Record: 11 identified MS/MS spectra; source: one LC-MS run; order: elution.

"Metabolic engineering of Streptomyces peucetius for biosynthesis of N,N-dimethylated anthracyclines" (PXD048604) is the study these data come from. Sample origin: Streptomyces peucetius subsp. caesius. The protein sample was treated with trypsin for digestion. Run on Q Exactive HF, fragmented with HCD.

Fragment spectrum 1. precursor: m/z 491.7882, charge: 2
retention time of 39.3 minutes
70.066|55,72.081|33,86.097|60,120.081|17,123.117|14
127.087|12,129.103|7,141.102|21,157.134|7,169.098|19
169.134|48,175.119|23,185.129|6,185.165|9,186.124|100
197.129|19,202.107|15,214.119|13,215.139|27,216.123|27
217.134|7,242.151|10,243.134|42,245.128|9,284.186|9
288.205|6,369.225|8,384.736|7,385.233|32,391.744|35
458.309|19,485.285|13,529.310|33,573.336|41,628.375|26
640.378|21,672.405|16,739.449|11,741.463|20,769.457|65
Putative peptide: NVPVDAVLR [99%]
Fragment matches: 175.119 [y1 +R], 288.205 [y2 +L], 458.309 [y4 +AV], 573.336 [y5 +D], 672.405 [y6 +V], 769.457 [y7 +P], 385.233 [y7++], 214.119 [b2 +NV], 186.124 [a2], 169.134 [int(VP-CO)], 197.129 [int(VP)], 70.066 [imm(P)], 72.081 [imm(V)], 86.097 [imm(L/I)]

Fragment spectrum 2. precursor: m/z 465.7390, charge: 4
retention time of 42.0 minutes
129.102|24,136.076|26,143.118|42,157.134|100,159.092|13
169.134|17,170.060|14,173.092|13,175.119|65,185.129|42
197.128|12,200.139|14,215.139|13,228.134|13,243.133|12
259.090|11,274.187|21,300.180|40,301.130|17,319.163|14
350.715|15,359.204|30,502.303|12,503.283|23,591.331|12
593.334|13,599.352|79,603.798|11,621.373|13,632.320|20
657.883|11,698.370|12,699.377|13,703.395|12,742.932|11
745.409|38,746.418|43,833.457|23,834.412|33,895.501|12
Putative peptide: AIEEIGLYHPTYNPSR [90%]
Fragment matches: 175.119 [y1 +R], 359.204 [y3 +PS], 834.412 [y7], 185.129 [b2 +AI], 157.134 [a2], 136.076 [imm(Y)]
Probable co-eluting peptide: ALLEALGDK/2 at m/z 465.27, with 319.163 [y3], 503.283 [y5], 632.320 [y6], 745.409 [y7]

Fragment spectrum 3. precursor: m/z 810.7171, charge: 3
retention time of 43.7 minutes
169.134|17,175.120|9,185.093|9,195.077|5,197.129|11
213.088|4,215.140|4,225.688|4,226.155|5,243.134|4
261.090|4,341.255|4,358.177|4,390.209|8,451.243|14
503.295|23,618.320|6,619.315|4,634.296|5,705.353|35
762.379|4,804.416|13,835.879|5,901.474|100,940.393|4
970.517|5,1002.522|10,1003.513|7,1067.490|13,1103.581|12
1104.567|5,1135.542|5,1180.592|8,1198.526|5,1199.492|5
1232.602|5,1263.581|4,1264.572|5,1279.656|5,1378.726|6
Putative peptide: KPPYFEGM[Oxidation]TMETTP[Oxidation]VADISGAR [95%]
Fragment matches: 175.120 [y1 +R], 390.209 [y4 +SGA], 503.295 [y5 +I], 618.320 [y6 +D], 901.474 [y9 +P[Oxidation]VA], 451.243 [y9++], 1002.522 [y10 +T], 1103.581 [y11 +T], 1232.602 [y12 +E], 226.155 [b2 +KP], 762.379 [b6], 1067.490 [b9 +GM[Oxidation]T], 1198.526 [b10 +M], 261.090 [int(ME)], 358.177 [int(PPY)]

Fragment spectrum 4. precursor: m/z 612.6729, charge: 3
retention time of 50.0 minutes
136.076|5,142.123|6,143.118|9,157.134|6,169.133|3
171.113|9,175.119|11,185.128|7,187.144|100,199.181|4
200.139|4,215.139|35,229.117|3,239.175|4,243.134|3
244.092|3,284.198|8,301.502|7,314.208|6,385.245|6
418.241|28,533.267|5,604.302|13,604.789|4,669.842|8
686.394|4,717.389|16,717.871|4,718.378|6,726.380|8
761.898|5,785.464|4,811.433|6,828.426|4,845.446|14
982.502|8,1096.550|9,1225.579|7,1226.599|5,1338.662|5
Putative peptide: TIVAILENHQLADGSVR [99%]
Fragment matches: 175.119 [y1 +R], 418.241 [y4 +GSV], 533.267 [y5 +D], 604.302 [y6 +A], 717.389 [y7 +L], 845.446 [y8 +Q], 982.502 [y9 +H], 1096.550 [y10 +N], 1225.579 [y11 +E], 1338.662 [y12 +L], 669.842 [y12++], 726.380 [y13++ +I], 761.898 [y14++ +A], 811.433 [y15++ +V], 215.139 [b2 +TI], 314.208 [b3 +V], 385.245 [b4 +A], 828.426 [y8-NH3], 604.789 [y11-NH3++], 717.871 [y13-NH3++], 187.144 [a2], 143.118 [int(VA-CO)], 157.134 [int(AI-CO)], 171.113 [int(VA)], 185.128 [int(AI)], 243.134 [int(LE)], 244.092 [int(EN)], 284.198 [int(IVA)], 718.378 [y13-NH3++ 13C]

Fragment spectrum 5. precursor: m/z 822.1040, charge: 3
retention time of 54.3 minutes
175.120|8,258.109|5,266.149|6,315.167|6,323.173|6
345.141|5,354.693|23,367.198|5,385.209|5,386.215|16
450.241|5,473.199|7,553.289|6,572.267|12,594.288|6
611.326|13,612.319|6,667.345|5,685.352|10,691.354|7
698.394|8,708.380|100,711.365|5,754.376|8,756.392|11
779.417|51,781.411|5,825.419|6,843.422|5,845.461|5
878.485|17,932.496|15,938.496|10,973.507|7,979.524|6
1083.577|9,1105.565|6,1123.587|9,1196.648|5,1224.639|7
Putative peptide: SGAEQVLASLPSVTGSTVAPPQPNR isolated at M+1 [90%]
Fragment matches: 175.120 [y1 +R], 386.215 [y3 +PN], 611.326 [y5 +PQ], 708.380 [y6 +P], 354.693 [y6++], 779.417 [y7 +A], 878.485 [y8 +V], 979.524 [y9 +T], 1123.587 [y11 +GS], 1224.639 [y12 +T], 345.141 [b4], 473.199 [b5 +Q], 572.267 [b6 +V], 685.352 [b7 +L], 756.392 [b8 +A], 843.422 [b9 +S], 691.354 [y6-NH3], 553.289 [y11-H2O++], 667.345 [b7-H2O], 938.496 [b10-H2O], 258.109 [int(EQ)], 266.149 [int(APP)], 323.173 [int(PPQ)], 385.209 [int(SLPS)]

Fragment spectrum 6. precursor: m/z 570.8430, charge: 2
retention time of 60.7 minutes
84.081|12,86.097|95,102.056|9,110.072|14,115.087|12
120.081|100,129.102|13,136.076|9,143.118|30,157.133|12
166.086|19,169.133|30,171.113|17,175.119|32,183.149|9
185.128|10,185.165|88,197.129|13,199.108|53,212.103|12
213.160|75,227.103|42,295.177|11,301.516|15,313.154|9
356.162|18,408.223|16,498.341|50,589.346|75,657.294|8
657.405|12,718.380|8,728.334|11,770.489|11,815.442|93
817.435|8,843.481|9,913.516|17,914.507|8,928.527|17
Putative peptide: LVLPEPFGLR [99%]
Fragment matches: 175.119 [y1 +R], 589.346 [y5], 295.177 [y5++], 815.442 [y7 +PE], 408.223 [y7++], 928.527 [y8 +L], 213.160 [b2 +LV], 185.165 [a2], 143.118 [int(GL-CO)], 171.113 [int(GL)], 199.108 [int(PE-CO)], 227.103 [int(PE)], 86.097 [imm(L/I)], 102.056 [imm(E)], 120.081 [imm(F)]

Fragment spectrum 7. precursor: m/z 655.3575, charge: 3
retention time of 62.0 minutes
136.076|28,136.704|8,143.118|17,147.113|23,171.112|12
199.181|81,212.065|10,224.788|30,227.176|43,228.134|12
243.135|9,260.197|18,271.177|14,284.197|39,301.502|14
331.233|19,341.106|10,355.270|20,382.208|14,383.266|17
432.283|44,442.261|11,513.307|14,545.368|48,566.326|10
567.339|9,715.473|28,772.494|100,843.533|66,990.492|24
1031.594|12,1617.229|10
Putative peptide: IIGVYSANDGMAGGIITALK [99%]
Fragment matches: 147.113 [y1 +K], 260.197 [y2 +L], 331.233 [y3 +A], 432.283 [y4 +T], 545.368 [y5 +I], 715.473 [y7 +GI], 772.494 [y8 +G], 843.533 [y9 +A], 1031.594 [y11 +GM], 227.176 [b2 +II], 284.197 [b3 +G], 383.266 [b4 +V], 990.492 [b10], 199.181 [a2], 355.270 [a4], 143.118 [int(IG-CO)], 171.112 [int(IG)], 228.134 [int(GGI)], 136.076 [imm(Y)]

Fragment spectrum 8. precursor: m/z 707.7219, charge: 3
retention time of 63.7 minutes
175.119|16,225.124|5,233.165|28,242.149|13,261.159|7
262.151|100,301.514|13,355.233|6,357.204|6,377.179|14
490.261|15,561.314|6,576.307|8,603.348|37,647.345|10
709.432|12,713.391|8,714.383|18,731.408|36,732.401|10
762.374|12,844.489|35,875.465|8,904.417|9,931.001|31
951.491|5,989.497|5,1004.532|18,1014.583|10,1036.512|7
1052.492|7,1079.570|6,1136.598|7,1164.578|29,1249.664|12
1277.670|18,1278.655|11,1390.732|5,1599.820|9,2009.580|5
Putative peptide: IFGSRPGTYGAGLLQLIDSR [99%]
Fragment matches: 175.119 [y1 +R], 262.151 [y2 +S], 377.179 [y3 +D], 490.261 [y4 +I], 603.348 [y5 +L], 731.408 [y6 +Q], 844.489 [y7 +L], 1014.583 [y9 +GL], 732.401 [y14++], 931.001 [y18++], 1004.532 [y19++ +F], 261.159 [b2 +IF], 561.314 [b5 +GSR], 1036.512 [b10], 1164.578 [b12 +AG], 1277.670 [b13 +L], 1390.732 [b14 +L], 713.391 [y6-H2O], 714.383 [y6-NH3], 357.204 [y6-H2O++], 233.165 [a2], 1249.664 [a13], 242.149 [int(LQ)], 355.233 [int(LLQ)]

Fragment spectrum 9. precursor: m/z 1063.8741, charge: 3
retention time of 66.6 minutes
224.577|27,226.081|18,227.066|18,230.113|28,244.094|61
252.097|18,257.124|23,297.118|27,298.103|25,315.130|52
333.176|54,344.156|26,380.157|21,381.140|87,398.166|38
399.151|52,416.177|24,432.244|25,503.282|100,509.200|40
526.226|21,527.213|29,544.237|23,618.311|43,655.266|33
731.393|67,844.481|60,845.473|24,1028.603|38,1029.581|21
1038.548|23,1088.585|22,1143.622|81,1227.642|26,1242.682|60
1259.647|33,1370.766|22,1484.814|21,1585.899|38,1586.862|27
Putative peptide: QDATQQSQQVETM[Oxidation]ITNKVDALILDAVDAK [99%]
Fragment matches: 333.176 [y3 +DAK], 432.244 [y4 +V], 503.282 [y5 +A], 618.311 [y6 +D], 731.393 [y7 +L], 844.481 [y8 +I], 1028.603 [y10 +AL], 1143.622 [y11 +D], 1242.682 [y12 +V], 1370.766 [y13 +K], 1484.814 [y14 +N], 1585.899 [y15 +T], 1038.548 [y19++], 1259.647 [y23++], 244.094 [b2 +QD], 315.130 [b3 +A], 416.177 [b4 +T], 544.237 [b5 +Q], 226.081 [b2-H2O], 227.066 [b2-NH3], 297.118 [b3-H2O], 298.103 [b3-NH3], 398.166 [b4-H2O], 399.151 [b4-NH3], 526.226 [b5-H2O], 527.213 [b5-NH3], 655.266 [b6-NH3], 230.113 [int(TQ)], 257.124 [int(QQ)], 344.156 [int(QQS)]

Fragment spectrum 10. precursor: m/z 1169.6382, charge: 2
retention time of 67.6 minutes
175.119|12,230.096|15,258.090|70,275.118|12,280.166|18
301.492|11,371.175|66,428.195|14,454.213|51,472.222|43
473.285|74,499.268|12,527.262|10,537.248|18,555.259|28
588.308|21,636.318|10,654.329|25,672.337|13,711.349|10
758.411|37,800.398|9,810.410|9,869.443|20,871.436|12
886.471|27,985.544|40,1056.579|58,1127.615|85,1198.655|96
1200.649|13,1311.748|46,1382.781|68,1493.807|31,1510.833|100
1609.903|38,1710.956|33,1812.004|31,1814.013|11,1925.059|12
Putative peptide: GVPC[Carbamidomethyl]LTTVQALAAAVQGIDALNR [99%]
Fragment matches: 175.119 [y1 +R], 473.285 [y4 +ALN], 588.308 [y5 +D], 758.411 [y7 +GI], 886.471 [y8 +Q], 985.544 [y9 +V], 1056.579 [y10 +A], 1127.615 [y11 +A], 1198.655 [y12 +A], 1311.748 [y13 +L], 1382.781 [y14 +A], 1510.833 [y15 +Q], 1609.903 [y16 +V], 1710.956 [y17 +T], 1812.004 [y18 +T], 1925.059 [y19 +L], 527.262 [b5], 869.443 [y8-NH3], 1493.807 [y15-NH3], 711.349 [b7-H2O], 810.410 [b8-H2O], 499.268 [a5], 230.096 [int(PC[Carbamidomethyl]-CO)], 258.090 [int(PC[Carbamidomethyl])], 371.175 [int(PC[Carbamidomethyl]L)], 472.222 [int(PC[Carbamidomethyl]LT)], 672.337 [int(PC[Carbamidomethyl]LTTV)]

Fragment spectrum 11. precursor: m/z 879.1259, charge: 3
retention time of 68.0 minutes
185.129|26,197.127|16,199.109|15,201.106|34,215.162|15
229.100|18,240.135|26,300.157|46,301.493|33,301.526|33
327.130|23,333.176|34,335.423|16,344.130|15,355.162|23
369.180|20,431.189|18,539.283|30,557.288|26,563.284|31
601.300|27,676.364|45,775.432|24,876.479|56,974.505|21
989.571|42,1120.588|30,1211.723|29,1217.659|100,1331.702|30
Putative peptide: IADASVFPTMTAVNPMITVLMVGEK [90%]
Fragment matches: 333.176 [y3 +GEK], 563.284 [y5 +MV], 676.364 [y6 +L], 775.432 [y7 +V], 876.479 [y8 +T], 989.571 [y9 +I], 1217.659 [y11 +PM], 1331.702 [y12 +N], 185.129 [b2 +IA], 300.157 [b3 +D], 557.288 [b6 +ASV], 539.283 [b6-H2O], 199.109 [int(PT)], 201.106 [int(PM-CO)], 229.100 [int(PM)], 601.300 [int(PTMTAV)]